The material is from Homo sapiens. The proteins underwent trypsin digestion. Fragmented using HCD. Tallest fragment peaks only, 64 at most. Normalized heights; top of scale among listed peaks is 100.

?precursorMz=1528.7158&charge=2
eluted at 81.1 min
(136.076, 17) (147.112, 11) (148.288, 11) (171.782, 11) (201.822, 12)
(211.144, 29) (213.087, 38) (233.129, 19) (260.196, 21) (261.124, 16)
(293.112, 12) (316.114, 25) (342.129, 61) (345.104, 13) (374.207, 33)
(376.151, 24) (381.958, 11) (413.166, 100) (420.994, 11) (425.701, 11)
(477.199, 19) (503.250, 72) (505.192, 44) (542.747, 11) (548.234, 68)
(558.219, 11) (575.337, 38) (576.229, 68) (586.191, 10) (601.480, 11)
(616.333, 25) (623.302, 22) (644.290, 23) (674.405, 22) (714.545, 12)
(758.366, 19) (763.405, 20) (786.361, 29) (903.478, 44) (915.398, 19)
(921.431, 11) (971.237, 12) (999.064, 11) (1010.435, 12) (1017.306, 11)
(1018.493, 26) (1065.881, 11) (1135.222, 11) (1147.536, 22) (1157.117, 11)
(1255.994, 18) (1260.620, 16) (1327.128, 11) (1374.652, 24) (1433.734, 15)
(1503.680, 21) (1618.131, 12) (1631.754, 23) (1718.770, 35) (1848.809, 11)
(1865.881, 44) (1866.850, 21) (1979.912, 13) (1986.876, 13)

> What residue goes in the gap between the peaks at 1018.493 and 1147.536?
Gap: 129.043 | Match: glutamate (E) | Residue mass: 129.043

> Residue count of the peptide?
The peptide has 26 residues.

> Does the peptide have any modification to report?
No, nothing to report.

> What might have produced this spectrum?
YPDEAPLYEIFSQENLEDNDVSDILK (high)

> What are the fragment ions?
imm(Y)	136.08
y1	147.11
a2	233.13
y2	260.20
b2	261.12
internal DEA	316.11
internal PDE	342.13
internal DND	345.10
internal PLY	374.21
b3	376.15
internal PDEA	413.17
a4	477.20
internal PLYE	503.25
b4	505.19
a5	548.23
b5-H2O	558.22
y5	575.34
b5	576.23
internal PLYEI	616.33
internal PDEAPL	623.30
y6	674.41
a7	758.37
b7	786.36
y8	903.48
y9	1018.49
y10	1147.54
y11	1260.62
y12	1374.65
y14	1631.75
y16	1865.88